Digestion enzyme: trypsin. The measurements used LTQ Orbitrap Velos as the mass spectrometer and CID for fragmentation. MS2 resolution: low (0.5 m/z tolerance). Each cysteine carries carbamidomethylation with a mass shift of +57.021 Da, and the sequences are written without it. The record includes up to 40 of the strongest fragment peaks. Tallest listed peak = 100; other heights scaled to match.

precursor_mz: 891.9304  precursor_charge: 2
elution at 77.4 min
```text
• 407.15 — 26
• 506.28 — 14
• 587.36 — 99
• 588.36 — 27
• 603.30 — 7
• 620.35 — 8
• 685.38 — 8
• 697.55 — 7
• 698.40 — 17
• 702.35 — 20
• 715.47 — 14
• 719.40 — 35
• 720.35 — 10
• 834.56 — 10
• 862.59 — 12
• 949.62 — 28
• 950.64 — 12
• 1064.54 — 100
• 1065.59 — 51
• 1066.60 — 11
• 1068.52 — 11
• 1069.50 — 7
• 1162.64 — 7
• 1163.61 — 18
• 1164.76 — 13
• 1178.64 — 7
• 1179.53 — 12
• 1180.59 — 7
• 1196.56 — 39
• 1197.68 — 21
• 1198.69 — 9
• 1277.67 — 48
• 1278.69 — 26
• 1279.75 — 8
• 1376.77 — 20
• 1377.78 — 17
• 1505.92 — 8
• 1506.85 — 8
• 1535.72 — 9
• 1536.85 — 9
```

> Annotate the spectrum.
[(1064.54, "y9"), (587.36, "y5"), (1065.59, "y9 isotope"), (1277.67, "y11"), (1196.56, "b10"), (719.40, "b6"), (949.62, "y8"), (588.36, "y5 isotope"), (1278.69, "y11 isotope"), (407.15, "b3"), (1197.68, "b10 isotope"), (1376.77, "y12"), (702.35, "b6-NH3"), (1163.61, "y10"), (698.40, "y6-NH3"), (1377.78, "y12 isotope"), (506.28, "b4"), (715.47, "y6"), (1164.76, "y10 isotope"), (1179.53, "b10-NH3"), (950.64, "y8 isotope"), (862.59, "y7"), (1068.52, "b9"), (834.56, "b7"), (720.35, "b6 isotope"), (1536.85, "b13 isotope"), (1535.72, "b13"), (1506.85, "y13 isotope"), (1505.92, "y13"), (620.35, "b5"), (1069.50, "b9 isotope"), (1178.64, "b10-H2O"), (603.30, "b5-NH3"), (1180.59, "b10-NH3 isotope"), (697.55, "y6-H2O")]

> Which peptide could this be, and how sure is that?
1. NYEVNVDSFQPLETK (prob. 99%)

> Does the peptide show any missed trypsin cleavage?
No missed cleavages.

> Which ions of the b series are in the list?
b3, b4, b5, b6, b7, b9, b10 and b13.

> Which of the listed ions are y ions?
y5, y6, y7, y8, y9, y10, y11, y12 and y13.

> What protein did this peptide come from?
Single-stranded DNA-binding protein (mhp306, Q600Z7, Mesomycoplasma hyopneumoniae), residues 91 to 105.